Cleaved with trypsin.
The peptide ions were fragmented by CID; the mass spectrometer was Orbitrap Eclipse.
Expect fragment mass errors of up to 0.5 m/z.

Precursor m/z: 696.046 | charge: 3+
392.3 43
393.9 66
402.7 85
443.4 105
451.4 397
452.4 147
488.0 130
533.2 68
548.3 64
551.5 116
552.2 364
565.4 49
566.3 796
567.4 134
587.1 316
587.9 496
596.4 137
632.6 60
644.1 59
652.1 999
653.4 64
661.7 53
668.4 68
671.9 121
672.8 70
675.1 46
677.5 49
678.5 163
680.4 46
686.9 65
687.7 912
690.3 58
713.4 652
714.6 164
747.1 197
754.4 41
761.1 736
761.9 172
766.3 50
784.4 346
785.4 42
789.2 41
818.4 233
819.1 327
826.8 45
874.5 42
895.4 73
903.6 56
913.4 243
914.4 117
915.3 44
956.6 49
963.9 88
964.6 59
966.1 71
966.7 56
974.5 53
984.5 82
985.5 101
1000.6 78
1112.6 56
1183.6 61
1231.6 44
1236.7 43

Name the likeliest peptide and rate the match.
[TMTpro]-NHFTVAQAEAFDK[TMTpro], probability 0.99

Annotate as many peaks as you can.
b4++ (402.7), b5-H2O++ (443.4), y1 (451.4), b6++ (488.0), b7++ (552.2), y2 (566.3), y2 iso1 (567.4), b8++ (587.1), b9++ (652.1), b10-H2O++ (678.5), b10++ (687.7), y3 (713.4), y3 iso1 (714.6), b11++ (761.1), y4 (784.4), y4 iso1 (785.4), b12++ (818.4), y5-H2O (895.4), b5 (903.6), y5 (913.4), y5 iso1 (914.4), b6 (974.5), y6 (984.5), y7 (1112.6), y8 (1183.6)

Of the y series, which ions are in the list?
y1, y2, y3, y4, y5, y6, y7 and y8.

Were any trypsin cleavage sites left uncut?
No missed cleavages.